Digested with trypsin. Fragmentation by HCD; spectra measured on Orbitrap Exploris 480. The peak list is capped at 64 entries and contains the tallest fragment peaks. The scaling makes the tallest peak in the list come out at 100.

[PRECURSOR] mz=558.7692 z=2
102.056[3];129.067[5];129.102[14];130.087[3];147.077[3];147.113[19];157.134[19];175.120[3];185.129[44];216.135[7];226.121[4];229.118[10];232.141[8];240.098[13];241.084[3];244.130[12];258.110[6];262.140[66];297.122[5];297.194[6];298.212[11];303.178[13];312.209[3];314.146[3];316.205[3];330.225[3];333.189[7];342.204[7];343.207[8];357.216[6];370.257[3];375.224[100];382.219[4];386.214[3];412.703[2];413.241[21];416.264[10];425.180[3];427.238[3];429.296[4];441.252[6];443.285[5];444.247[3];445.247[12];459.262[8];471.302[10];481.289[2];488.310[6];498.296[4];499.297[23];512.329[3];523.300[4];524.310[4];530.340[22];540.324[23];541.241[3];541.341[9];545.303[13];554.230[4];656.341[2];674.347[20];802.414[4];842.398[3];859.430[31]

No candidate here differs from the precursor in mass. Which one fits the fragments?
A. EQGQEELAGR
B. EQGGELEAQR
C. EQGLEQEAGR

Selected: A, EQGQEELAGR.

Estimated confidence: almost certain, 99%
Annotated peaks: y8 859.430, y6 674.347, y3 303.178, b2-18 240.098, y5 545.303, y4 416.264, y2 232.141, b2 258.110, b3-18 297.122, y7 802.414, b5-18 554.230, y1 175.120, b4-18 425.180, internal QGQ 314.146, b2-17 241.084, y8-17 842.398, a1 102.056, y6-18 656.341